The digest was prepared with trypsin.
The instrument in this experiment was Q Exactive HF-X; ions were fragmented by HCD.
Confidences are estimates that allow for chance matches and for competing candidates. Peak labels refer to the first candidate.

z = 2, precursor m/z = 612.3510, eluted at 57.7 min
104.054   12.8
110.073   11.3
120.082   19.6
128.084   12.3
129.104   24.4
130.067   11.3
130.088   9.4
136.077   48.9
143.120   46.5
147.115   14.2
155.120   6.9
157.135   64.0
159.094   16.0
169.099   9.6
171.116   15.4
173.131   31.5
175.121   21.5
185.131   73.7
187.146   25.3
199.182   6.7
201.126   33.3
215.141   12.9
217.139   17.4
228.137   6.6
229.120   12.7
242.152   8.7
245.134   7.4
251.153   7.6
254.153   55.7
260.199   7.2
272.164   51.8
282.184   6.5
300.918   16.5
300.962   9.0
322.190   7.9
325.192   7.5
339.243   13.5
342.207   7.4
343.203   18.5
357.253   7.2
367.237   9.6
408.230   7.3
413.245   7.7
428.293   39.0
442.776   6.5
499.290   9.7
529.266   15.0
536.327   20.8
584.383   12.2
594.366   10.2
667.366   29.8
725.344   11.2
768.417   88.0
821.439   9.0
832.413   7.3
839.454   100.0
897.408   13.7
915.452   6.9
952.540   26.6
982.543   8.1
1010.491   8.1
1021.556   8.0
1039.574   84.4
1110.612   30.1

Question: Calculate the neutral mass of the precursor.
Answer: Multiplying (m/z − 1.00728) by 2 gives a neutral mass of 1222.687 Da.

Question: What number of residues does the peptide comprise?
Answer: 11 amino acid residues.

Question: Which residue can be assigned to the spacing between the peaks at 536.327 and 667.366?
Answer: The peaks are 131.039 apart, matching methionine (M) with residue mass 131.040.

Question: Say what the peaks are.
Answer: 175.12: y1, 322.19: y2, 536.33: y4, 667.37: y5, 768.42: y6, 839.45: y7, 952.54: y8, 1039.57: y9, 1110.61: y10, 185.13: b2, 272.16: b3, 821.44: y7-H2O, 1021.56: y9-H2O, 254.15: b3-H2O, 367.24: b4-H2O, 157.14: a2, 173.13: internal SL-CO, 187.15: internal TI-CO, 201.13: internal SL, 215.14: internal TI, 343.20: internal ASLA, 104.05: imm M, 120.08: imm F

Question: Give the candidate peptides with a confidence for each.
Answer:
- IASLATMTIFR [99%]